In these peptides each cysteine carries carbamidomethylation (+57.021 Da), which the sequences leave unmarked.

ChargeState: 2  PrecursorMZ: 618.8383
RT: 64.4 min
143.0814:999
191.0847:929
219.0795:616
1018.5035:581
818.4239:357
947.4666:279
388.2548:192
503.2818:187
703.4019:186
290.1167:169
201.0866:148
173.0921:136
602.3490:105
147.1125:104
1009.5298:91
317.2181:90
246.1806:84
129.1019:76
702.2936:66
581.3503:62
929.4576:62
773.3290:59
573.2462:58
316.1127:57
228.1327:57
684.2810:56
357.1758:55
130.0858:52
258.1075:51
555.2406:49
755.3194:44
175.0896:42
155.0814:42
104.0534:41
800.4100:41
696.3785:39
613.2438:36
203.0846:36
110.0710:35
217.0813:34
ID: VQAEIDHVIGR (prob. 0.90)
Formula: C53H89N17O17; Matched intensity: 7%; Bond coverage: 4 of 10; Organism: Mus musculus
Assignments: y5 = 581.3503 | y6 +D = 696.3785 | y9 +AEI = 1009.5298 | b2 +VQ = 228.1327 | b9++ = 503.2818 | imm(H) = 110.0710
Probable second peptide in the scan: SMAEDTVDAAVK, 2+, precursor 618.79. Ions: y1 = 147.1125 | b2 = 219.0795 | y2 = 246.1806 | b3 = 290.1167 | y3 = 317.2181 | y4 = 388.2548 | y6 = 602.3490 | y8 = 818.4239 | y9 = 947.4666 | y10 = 1018.5035

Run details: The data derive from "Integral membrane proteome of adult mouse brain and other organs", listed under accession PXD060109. organism=Mus musculus. The proteins had been digested by trypsin.